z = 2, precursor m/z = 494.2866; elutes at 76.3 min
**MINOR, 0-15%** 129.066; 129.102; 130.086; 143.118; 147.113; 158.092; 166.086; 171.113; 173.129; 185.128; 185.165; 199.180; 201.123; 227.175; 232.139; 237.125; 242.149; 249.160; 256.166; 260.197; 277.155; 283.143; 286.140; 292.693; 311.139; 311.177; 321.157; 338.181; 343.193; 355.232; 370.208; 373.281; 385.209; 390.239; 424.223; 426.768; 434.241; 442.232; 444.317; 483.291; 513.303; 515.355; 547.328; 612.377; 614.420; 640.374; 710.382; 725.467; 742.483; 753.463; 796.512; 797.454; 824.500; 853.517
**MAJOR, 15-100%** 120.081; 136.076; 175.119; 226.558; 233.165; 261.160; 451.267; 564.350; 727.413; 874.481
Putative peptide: IFYILYR (99%)
Modifications: none; Elemental formula: C51H74N10O10; Error: -0.3 ppm; Explained intensity: 74%; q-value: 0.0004; From protein: HAD-superfamily hydrolase, subfamily IIB (Ferpe_1868, H9UEH4); Location: 101-107; Precursor neutral mass: 986.559 Da; Order taken from the database: none
Peak identities:
ion	m/z
y5	727.41
Imm-F	120.08
a2	233.17
y6	874.48
y4	564.35
Imm-Y	136.08
b2	261.16
y3	451.27
y1	175.12
YI-CO internal	249.16
y2-NH3	321.16
YI internal	277.16
y3-NH3	434.24
y2	338.18
FY-CO internal	283.14
b3	424.22
FY internal	311.14
IL-CO internal	199.18
YIL internal	390.24
y1-NH3	158.09
IL internal	227.18
y5-NH3	710.38
y4-NH3	547.33
Probably co-isolated: VKDLGVQGAVAALLK (3+, m/z 494.64): y1 147.11, y2 260.20, y3 373.28, y4 444.32, b5 513.30, y5 515.36, y6 614.42, y8 742.48, b8 797.45

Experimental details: This one is from Fervidobacterium pennivorans DSM 9078. Sample details: strain: DSM 9078; genome: CP003260. Proteolysis: trypsin. The mass spectrometer used for acquisition was Orbitrap Exploris 480.